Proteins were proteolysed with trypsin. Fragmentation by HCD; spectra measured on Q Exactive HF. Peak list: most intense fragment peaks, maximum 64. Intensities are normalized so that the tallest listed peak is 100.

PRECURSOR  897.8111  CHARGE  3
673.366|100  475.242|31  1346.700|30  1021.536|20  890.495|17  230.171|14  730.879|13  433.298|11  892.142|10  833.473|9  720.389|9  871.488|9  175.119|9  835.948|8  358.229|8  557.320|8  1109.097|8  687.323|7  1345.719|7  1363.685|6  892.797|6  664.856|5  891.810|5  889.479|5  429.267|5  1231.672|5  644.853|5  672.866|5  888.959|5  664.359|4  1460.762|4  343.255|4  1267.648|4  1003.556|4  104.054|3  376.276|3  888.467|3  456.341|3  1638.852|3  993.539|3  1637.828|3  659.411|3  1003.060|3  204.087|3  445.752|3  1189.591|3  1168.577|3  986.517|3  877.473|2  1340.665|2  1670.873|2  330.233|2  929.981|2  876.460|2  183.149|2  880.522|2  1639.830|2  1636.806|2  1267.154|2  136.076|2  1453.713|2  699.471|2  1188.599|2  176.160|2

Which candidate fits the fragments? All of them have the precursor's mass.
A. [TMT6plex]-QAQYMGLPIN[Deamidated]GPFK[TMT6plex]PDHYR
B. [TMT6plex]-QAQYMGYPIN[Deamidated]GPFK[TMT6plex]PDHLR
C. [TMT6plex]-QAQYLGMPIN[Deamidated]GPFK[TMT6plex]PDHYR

C fits best. Totals of matched b and y ions: 20 for A, 8 for B and 23 for C.

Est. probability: 99%
Peak annotations:
673.366: y9(2+)
475.242: y3
1346.700: b10
1021.536: b7
890.495: b6
230.171: whole tag
730.879: y10(2+)
892.142: p-NH3(3+)
833.473: b5
720.389: b4
175.119: y1
835.948: y12(2+)
358.229: b1
557.320: b3
1109.097: b16(2+)
687.323: y5
1345.719: y9
664.856: y9-NH3(2+)
891.810: p-H2O(3+)
429.267: b2
1231.672: b9
644.853: y8(2+)
664.359: y9-H2O(2+)
1460.762: y10
1003.556: b14(2+) isotope
104.054: imm. M
993.539: a7
659.411: internal GPFK[TMT6plex]
1003.060: b14(2+)
986.517: y15(2+)
1670.873: y12
330.233: a1
929.981: y14(2+)
136.076: imm. Y